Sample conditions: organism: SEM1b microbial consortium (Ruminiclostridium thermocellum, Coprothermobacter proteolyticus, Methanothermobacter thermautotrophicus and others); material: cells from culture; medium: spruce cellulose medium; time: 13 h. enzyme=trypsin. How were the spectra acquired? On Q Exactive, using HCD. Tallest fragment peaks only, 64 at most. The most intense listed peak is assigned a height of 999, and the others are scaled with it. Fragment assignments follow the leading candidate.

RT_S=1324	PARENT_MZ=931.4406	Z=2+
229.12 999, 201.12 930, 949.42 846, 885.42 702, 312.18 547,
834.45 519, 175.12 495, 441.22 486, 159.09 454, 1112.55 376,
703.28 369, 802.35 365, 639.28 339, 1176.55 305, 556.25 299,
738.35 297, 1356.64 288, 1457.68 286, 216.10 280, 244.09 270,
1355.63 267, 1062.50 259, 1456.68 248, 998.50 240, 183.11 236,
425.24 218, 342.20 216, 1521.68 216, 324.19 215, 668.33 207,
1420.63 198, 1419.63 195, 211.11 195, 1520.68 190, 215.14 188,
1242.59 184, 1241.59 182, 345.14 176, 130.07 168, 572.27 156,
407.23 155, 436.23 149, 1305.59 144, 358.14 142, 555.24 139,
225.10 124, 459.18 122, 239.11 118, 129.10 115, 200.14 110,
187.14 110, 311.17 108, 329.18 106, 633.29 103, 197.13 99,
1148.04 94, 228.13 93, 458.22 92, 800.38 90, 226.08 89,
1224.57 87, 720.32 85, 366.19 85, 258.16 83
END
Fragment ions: y1 at 175.12 | y2 at 312.18 | y3 at 441.22 | y4 at 556.25 | y5 at 703.28 | y6 at 802.35 | y7 at 949.42 | y8 at 1062.50 | y9 at 1176.55 | y10 at 1305.59 | y11 at 1419.63 | y12 at 1520.68 | b2 at 229.12 | b3 at 342.20 | b7 at 800.38 | y5-CH4SO at 639.28 | y6-CH4SO at 738.35 | y7-CH4SO at 885.42 | y8-CH4SO at 998.50 | y9-CH4SO at 1112.55 | y10-CH4SO at 1241.59 | y11-CH4SO at 1355.63 | y12-CH4SO at 1456.68 | b2-H2O at 211.11 | b3-H2O at 324.19 | b4-H2O at 425.24 | b6-H2O at 668.33 | a2 at 201.12 | internal LT-CO at 187.14 | internal LT-H2O at 197.13 | internal NI-CO at 200.14 | internal LT at 215.14 | internal TN at 216.10 | internal NE-H2O at 226.08 | internal NI at 228.13 | internal NE at 244.09 | internal LTN-H2O at 311.17 | internal LTN at 329.18 | internal TNE at 345.14 | internal NEN at 358.14 | internal LTNE at 458.22 | internal TNEN at 459.18 | y10-CH4SO isotope at 1242.59 | y11-CH4SO isotope at 1356.64 | y11 isotope at 1420.63 | y12-CH4SO isotope at 1457.68 | y12 isotope at 1521.68
Assignment: EVLTNENIFVM(+15.99)DEHR
Match confidence: 99%
Not ruled out: none close
PTMs: oxidation on M11
Molecular formula: C79H124N22O28S
Precursor error: -0.5 ppm
Explained intensity: 82%
Organism: Acetivibrio thermocellus
Stretches of unproven order: E1-V2